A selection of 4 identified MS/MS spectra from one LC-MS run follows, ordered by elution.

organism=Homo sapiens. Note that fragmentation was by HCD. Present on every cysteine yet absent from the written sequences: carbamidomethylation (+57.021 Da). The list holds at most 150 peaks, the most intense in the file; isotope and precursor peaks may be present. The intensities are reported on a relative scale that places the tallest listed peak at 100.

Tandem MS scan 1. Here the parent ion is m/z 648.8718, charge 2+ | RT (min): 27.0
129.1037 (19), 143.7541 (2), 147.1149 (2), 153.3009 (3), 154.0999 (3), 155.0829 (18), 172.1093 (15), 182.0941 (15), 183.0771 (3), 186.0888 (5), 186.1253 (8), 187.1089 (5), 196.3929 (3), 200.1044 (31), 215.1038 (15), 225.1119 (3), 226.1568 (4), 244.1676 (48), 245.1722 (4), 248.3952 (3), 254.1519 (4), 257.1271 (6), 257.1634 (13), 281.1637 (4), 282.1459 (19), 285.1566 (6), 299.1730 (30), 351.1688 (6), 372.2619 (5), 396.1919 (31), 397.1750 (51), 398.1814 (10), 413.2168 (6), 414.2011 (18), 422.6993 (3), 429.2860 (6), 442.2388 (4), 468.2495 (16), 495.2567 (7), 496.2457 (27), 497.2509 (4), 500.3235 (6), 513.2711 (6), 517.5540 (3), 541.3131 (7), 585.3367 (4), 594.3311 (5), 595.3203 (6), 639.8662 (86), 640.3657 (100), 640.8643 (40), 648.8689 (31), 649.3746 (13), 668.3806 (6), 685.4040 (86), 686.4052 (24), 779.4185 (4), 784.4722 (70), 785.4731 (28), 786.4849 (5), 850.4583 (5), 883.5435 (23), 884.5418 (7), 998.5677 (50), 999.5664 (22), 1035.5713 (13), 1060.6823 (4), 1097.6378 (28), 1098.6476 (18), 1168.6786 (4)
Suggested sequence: QAVDVVGQAGKPK (secure)
Modified residues: none
Precursor mass error: +7.2 ppm
Bonds covered: 11 of 12
Protein: 26S proteasome non-ATPase regulatory subunit 2 (PSMD2, Q13200)
Position in protein: 848-860
Residues the ladder does not order: G7-Q8
Interpreted peaks: 129.1037 = y1-H2O | 147.1149 = y1 | 172.1093 = a2 | 182.0941 = b2-H2O | 183.0771 = b2-NH3 | 186.0888 = internal GQ | 186.1253 = internal GK | 187.1089 = internal VD-CO | 200.1044 = b2 | 215.1038 = internal VD | 226.1568 = y2-H2O | 244.1676 = y2 | 245.1722 = y2 isotope | 257.1271 = internal GQA | 257.1634 = internal AGK | 281.1637 = b3-H2O | 282.1459 = b3-NH3 | 285.1566 = internal VGQ | 299.1730 = b3 | 372.2619 = y3 | 396.1919 = b4-H2O | 397.1750 = b4-NH3 | 398.1814 = b4-NH3 isotope | 414.2011 = b4 | 429.2860 = y4 | 495.2567 = b5-H2O | 496.2457 = b5-NH3 | 497.2509 = b5-NH3 isotope | 500.3235 = y5 | 513.2711 = b5 | 594.3311 = b6-H2O | 639.8662 = prec-H2O²⁺ | 640.3657 = prec-H2O²⁺ isotope | 640.8643 = prec-H2O²⁺ 2nd isotope | 648.8689 = prec²⁺ | 649.3746 = prec²⁺ isotope | 668.3806 = y7-NH3 | 685.4040 = y7 | 686.4052 = y7 isotope | 784.4722 = y8 | 785.4731 = y8 isotope | 883.5435 = y9 | 884.5418 = y9 isotope | 998.5677 = y10 | 999.5664 = y10 isotope | 1035.5713 = b11-H2O | 1097.6378 = y11 | 1098.6476 = y11 isotope | 1168.6786 = y12

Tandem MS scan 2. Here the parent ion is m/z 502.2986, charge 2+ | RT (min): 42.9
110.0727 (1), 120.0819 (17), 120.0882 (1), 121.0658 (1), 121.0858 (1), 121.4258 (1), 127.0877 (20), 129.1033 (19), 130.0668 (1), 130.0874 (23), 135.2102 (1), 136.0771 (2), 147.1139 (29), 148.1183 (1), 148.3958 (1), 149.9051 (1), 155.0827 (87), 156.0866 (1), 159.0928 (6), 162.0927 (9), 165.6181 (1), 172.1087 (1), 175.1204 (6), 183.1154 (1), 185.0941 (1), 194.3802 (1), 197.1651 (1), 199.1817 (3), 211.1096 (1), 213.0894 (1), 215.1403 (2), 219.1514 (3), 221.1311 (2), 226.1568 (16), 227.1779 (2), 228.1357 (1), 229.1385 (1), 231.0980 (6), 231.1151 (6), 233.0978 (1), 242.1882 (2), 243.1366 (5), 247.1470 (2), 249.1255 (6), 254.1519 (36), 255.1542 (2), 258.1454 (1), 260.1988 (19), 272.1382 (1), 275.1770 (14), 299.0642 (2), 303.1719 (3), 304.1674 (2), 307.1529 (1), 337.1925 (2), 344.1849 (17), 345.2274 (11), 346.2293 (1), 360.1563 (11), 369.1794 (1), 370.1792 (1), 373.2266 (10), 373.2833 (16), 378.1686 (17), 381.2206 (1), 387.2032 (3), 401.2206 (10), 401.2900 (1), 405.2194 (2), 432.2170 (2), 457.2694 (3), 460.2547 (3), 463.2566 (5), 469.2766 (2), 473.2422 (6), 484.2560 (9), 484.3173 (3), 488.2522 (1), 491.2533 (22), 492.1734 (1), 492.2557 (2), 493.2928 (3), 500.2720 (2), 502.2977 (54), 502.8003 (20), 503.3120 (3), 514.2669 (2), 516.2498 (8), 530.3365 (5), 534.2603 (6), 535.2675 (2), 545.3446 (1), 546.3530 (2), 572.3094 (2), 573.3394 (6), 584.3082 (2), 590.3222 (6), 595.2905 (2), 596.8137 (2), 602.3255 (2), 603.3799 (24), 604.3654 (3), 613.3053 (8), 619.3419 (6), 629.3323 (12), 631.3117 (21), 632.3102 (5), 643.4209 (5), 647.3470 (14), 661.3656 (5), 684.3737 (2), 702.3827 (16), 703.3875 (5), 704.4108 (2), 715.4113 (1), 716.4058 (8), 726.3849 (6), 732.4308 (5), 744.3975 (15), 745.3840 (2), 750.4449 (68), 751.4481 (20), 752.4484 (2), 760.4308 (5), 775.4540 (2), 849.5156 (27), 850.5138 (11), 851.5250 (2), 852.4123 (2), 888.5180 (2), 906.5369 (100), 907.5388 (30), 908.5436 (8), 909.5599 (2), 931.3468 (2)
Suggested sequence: PGVFTELIK (secure)
Modified residues: none
Precursor mass error: +7.6 ppm
Bonds covered: 7 of 8
Protein: Ubiquitin carboxyl-terminal hydrolase isozyme L5 (UCHL5, Q9Y5K5)
Position in protein: 15-23
Residues the ladder does not order: T5-E6
Interpreted peaks: 120.0819 = imm F | 121.0858 = imm F isotope | 127.0877 = a2 | 129.1033 = y1-H2O | 130.0874 = y1-NH3 | 147.1139 = y1 | 148.1183 = y1 isotope | 155.0827 = b2 | 156.0866 = b2 isotope | 199.1817 = internal LI-CO | 213.0894 = internal TE-H2O | 215.1403 = internal EL-CO | 219.1514 = internal VF-CO | 221.1311 = internal FT-CO | 226.1568 = a3 | 227.1779 = internal LI | 231.0980 = internal TE | 231.1151 = internal FT-H2O | 242.1882 = y2-H2O | 243.1366 = internal EL | 247.1470 = internal VF | 249.1255 = internal FT | 254.1519 = b3 | 255.1542 = b3 isotope | 260.1988 = y2 | 304.1674 = internal GVF | 344.1849 = internal TEL | 360.1563 = internal FTE-H2O | 373.2266 = a4 | 373.2833 = y3 | 378.1686 = internal FTE | 401.2206 = b4 | 405.2194 = internal GVFT | 457.2694 = internal TELI | 484.2560 = b5-H2O | 484.3173 = y4-H2O | 491.2533 = internal FTEL | 492.2557 = internal FTEL isotope | 493.2928 = prec-H2O²⁺ | 502.2977 = prec²⁺ | 502.8003 = prec²⁺ isotope | 603.3799 = y5 | 613.3053 = b6-H2O | 631.3117 = b6 | 632.3102 = b6 isotope | 716.4058 = a7 | 726.3849 = b7-H2O | 732.4308 = y6-H2O | 744.3975 = b7 | 750.4449 = y6 | 751.4481 = y6 isotope | 752.4484 = y6 2nd isotope | 849.5156 = y7 | 850.5138 = y7 isotope | 888.5180 = y8-H2O | 906.5369 = y8 | 907.5388 = y8 isotope | 908.5436 = y8 2nd isotope

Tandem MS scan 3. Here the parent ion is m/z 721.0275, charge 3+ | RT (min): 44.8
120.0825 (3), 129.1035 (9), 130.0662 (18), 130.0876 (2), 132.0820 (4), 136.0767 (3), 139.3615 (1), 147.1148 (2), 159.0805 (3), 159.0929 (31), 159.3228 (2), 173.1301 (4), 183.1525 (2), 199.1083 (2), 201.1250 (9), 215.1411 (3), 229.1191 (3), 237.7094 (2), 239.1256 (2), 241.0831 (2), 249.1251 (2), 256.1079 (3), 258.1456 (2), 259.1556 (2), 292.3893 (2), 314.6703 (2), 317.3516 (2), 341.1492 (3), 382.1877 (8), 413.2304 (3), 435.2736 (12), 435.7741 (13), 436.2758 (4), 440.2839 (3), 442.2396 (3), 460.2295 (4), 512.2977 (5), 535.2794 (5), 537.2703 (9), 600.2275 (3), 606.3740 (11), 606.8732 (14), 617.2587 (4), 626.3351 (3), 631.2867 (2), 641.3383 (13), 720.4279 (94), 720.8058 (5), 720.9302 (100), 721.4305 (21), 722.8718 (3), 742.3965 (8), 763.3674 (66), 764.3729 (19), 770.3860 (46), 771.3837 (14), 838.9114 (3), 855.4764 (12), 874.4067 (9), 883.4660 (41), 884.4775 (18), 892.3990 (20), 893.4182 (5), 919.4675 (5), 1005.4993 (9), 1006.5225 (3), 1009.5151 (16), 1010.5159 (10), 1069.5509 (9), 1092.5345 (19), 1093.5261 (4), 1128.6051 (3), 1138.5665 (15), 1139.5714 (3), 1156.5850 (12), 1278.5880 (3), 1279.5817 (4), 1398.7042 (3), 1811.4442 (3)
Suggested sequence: RGAQVEEIWSLEPENFEK (secure)
Modified residues: none
Precursor mass error: +5.5 ppm
Bonds covered: 11 of 17
Protein: Ubiquitin carboxyl-terminal hydrolase isozyme L5 (UCHL5, Q9Y5K5)
Position in protein: 28-45
Residues the ladder does not order: R1-Q4, P13-E14, N15-E17
Interpreted peaks: 120.0825 = imm F | 129.1035 = y1-H2O | 130.0662 = y2-NH3²⁺ | 130.0876 = y1-NH3 | 147.1148 = y1 | 159.0929 = imm W | 173.1301 = internal SL-CO | 201.1250 = internal SL | 229.1191 = internal VE | 258.1456 = y2-H2O | 341.1492 = internal PEN | 382.1877 = y6²⁺ | 413.2304 = b4 | 442.2396 = b8²⁺ | 512.2977 = b5 | 535.2794 = b9²⁺ | 537.2703 = y4 | 617.2587 = internal PENFE | 626.3351 = b11-H2O²⁺ | 631.2867 = y10-NH3²⁺ | 641.3383 = b6 | 763.3674 = y6 | 764.3729 = y6 isotope | 770.3860 = b7 | 771.3837 = b7 isotope | 855.4764 = a8 | 874.4067 = y7-H2O | 883.4660 = b8 | 892.3990 = y7 | 1005.4993 = y8 | 1069.5509 = b9 | 1092.5345 = y9 | 1138.5665 = b10-H2O | 1139.5714 = b10-H2O isotope | 1156.5850 = b10 | 1398.7042 = b12

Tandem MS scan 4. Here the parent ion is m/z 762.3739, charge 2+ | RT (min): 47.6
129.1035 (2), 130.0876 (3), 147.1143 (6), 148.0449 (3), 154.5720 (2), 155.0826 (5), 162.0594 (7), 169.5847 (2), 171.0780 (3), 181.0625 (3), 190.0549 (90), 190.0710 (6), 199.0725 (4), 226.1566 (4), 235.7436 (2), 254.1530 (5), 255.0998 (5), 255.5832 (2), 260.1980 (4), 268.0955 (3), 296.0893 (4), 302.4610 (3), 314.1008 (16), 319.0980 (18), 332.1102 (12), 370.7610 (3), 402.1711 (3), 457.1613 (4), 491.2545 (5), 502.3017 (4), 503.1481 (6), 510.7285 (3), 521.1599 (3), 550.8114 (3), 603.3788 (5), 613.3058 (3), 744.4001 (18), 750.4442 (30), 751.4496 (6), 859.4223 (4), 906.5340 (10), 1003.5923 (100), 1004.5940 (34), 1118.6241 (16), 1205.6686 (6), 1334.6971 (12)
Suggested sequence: [Acetyl]-M[Oxidation]ESDPGVFTELIK (secure)
Modified residues: acetylation on the N-terminus and oxidation on M1
Precursor mass error: +7.0 ppm
Bonds covered: 9 of 12
Protein: Ubiquitin carboxyl-terminal hydrolase isozyme L5 (UCHL5, Q9Y5K5)
Position in protein: 11-23
Residues the ladder does not order: G6-V7, T9-L11
Interpreted peaks: 129.1035 = y1-H2O | 130.0876 = y1-NH3 | 147.1143 = y1 | 155.0826 = internal PG | 162.0594 = a1 | 190.0549 = b1 | 254.1530 = internal PGV | 255.0998 = b2-CH4SO | 260.1980 = y2 | 314.1008 = internal ESD-H2O | 319.0980 = b2 | 332.1102 = internal ESD | 457.1613 = b4-CH4SO | 491.2545 = internal FTEL | 502.3017 = y9²⁺ | 503.1481 = b4-H2O | 521.1599 = b4 | 550.8114 = y10-H2O²⁺ | 603.3788 = y5 | 750.4442 = y6 | 751.4496 = y6 isotope | 906.5340 = y8 | 1003.5923 = y9 | 1004.5940 = y9 isotope | 1118.6241 = y10 | 1205.6686 = y11 | 1334.6971 = y12